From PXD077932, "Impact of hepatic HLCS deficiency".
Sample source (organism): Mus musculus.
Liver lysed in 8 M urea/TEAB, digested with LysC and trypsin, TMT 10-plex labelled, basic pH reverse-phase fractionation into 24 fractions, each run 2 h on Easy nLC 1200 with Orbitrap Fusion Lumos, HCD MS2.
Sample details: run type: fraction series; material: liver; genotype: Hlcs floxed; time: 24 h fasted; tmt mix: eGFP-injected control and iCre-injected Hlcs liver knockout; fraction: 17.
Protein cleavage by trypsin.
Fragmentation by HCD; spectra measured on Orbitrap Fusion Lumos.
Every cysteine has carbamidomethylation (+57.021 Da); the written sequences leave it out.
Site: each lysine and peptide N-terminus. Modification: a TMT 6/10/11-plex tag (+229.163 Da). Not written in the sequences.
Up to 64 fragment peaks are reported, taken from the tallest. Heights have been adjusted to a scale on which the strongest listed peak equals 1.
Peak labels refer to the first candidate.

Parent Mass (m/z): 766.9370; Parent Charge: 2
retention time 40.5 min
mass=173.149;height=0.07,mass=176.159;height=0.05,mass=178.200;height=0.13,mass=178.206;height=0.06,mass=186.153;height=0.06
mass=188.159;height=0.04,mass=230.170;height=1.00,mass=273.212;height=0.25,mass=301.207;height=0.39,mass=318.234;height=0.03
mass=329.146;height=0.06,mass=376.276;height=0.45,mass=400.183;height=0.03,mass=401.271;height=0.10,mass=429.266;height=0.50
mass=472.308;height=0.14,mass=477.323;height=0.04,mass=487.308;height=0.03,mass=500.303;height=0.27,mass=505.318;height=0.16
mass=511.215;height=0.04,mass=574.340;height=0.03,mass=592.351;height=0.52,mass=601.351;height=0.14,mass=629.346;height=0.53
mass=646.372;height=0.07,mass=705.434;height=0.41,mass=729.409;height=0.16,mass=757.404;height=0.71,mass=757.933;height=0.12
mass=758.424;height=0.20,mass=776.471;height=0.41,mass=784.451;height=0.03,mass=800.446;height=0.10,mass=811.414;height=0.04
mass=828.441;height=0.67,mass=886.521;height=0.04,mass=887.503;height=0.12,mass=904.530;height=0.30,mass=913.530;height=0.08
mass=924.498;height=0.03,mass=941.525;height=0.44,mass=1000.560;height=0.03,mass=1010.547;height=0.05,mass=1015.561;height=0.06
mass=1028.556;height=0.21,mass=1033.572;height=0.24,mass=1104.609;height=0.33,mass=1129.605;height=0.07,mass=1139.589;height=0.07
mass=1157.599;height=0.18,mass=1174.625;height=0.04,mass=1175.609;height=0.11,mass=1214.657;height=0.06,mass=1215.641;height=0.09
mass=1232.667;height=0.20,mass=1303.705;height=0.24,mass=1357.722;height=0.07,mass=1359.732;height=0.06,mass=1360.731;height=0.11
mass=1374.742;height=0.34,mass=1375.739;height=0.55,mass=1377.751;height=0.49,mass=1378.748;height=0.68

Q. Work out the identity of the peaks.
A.
ion	m/z
y1	376.276
y2	505.318
y3	592.351
y4	705.434
y5	776.471
y6	904.530
y7	1033.572
y8	1104.609
y9	1232.667
b1	301.207
b2	429.266
b3	500.303
b4	629.346
b5	757.404
b6	828.441
b7	941.525
b8	1028.556
b9	1157.599
y2-H2O	487.308
y3-H2O	574.340
y6-H2O	886.521
y6-NH3	887.503
y7-H2O	1015.561
y9-H2O	1214.657
y9-NH3	1215.641
b6-NH3	811.414
b7-NH3	924.498
b8-H2O	1010.547
b9-H2O	1139.589
a1	273.212
a2	401.271
a3	472.308
a4	601.351
a5	729.409
a6	800.446
a7	913.530
a8	1000.560
a9	1129.605
prec-H2O++	757.933
prec-NH3++	758.424
QAE internal	329.146
AEQA internal	400.183
intact tag	230.170

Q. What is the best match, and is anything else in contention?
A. AQAEQALSEK
ID confidence: very strong, 99%

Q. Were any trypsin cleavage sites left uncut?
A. Missed sites: 0.

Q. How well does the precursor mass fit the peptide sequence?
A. The calculated m/z equals 766.9379; accordingly, the error equals -1.1 ppm.

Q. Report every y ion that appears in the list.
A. y1, y2, y3, y4, y5, y6, y7, y8 and y9.